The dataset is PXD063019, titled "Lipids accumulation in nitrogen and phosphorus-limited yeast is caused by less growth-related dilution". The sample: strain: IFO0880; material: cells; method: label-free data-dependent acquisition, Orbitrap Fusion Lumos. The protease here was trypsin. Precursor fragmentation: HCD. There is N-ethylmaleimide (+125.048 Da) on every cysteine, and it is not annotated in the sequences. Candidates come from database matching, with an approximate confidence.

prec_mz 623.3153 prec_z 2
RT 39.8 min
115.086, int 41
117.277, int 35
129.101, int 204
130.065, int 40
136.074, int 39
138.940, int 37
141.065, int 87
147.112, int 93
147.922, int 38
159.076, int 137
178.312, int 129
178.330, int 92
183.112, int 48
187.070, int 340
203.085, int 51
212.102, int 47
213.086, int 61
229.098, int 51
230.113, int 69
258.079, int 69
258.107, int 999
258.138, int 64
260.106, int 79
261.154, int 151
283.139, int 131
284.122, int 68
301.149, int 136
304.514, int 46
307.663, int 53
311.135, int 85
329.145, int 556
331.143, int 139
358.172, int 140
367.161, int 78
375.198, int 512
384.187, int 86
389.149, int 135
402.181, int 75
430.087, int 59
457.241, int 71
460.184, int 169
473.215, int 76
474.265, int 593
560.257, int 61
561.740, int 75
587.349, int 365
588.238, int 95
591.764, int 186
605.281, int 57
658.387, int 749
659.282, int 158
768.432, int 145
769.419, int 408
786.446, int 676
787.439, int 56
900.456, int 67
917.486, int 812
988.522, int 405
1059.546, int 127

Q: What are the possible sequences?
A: ADAAMQAIVNNK
Probability correct: 99%

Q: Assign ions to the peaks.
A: {"129.101": "y1-H2O", "147.112": "y1", "159.076": "a2", "187.070": "b2", "203.085": "internal-AM", "230.113": "a3", "258.107": "b3", "260.106": "internal-MQ", "261.154": "y2", "301.149": "a4", "311.135": "b4-H2O", "329.145": "b4", "331.143": "internal-AMQ", "358.172": "y3-NH3", "375.198": "y3", "389.149": "internal-DAAM", "402.181": "internal-AAMQ", "457.241": "y4-NH3", "460.184": "b5", "474.265": "y4", "587.349": "y5", "588.238": "b6", "658.387": "y6", "659.282": "b7", "769.419": "y7-NH3", "786.446": "y7", "900.456": "y8-NH3", "917.486": "y8", "988.522": "y9"}

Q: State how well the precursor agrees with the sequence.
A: The theoretical value, m/z 623.3164, yields a relative error of -1.8 ppm.

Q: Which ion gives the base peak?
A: Peak m/z 258.107 -> b3: the first 3 residues (ADA), charge 1+.

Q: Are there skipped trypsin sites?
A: No site was missed.

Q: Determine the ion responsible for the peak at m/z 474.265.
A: m/z 474.265 is y4: the last 4 residues (VNNK), charge 1+.